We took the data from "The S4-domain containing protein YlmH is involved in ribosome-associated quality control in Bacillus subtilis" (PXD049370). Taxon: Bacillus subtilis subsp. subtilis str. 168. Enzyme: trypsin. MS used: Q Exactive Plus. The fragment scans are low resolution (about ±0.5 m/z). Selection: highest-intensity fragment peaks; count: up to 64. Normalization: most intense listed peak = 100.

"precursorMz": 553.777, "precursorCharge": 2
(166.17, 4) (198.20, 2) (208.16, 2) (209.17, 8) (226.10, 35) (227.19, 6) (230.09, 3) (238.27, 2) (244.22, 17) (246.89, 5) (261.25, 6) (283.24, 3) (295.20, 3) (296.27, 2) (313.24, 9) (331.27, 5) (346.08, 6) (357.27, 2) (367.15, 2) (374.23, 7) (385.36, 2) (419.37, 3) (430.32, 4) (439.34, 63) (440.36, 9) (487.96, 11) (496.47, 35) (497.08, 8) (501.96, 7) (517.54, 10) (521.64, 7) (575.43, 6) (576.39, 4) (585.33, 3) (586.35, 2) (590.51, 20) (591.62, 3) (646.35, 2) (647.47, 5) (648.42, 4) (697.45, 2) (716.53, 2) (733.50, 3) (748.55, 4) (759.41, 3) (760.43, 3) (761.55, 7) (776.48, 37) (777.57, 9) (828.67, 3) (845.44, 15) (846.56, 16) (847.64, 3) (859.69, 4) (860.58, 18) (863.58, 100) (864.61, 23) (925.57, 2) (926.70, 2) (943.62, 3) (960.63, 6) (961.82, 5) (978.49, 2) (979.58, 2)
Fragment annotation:
226.10  b2-H2O
244.22  b2
261.25  y2
313.24  b3-H2O
331.27  b3
357.27  y3-NH3
374.23  y3
496.47  y8++
517.54  b4
590.51  y5
591.62  y5 13C
716.53  b6-NH3
733.50  b6
759.41  y6-NH3
776.48  y6
777.57  y6 13C
828.67  b7-H2O
845.44  y7-H2O
846.56  b7
847.64  b7 13C
863.58  y7
864.61  y7 13C
943.62  b8-NH3
960.63  b8
Best match: DKSWSELNK
Estimated confidence: 0.99
Next best: none
Mods: none
Theoretical neutral mass: 1105.5404 Da
Intensity explained: 61%
Bonds covered: 7 of 8
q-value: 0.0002
Observed mass: 1105.539 Da
Order not fixed by the main ion series: S5-E6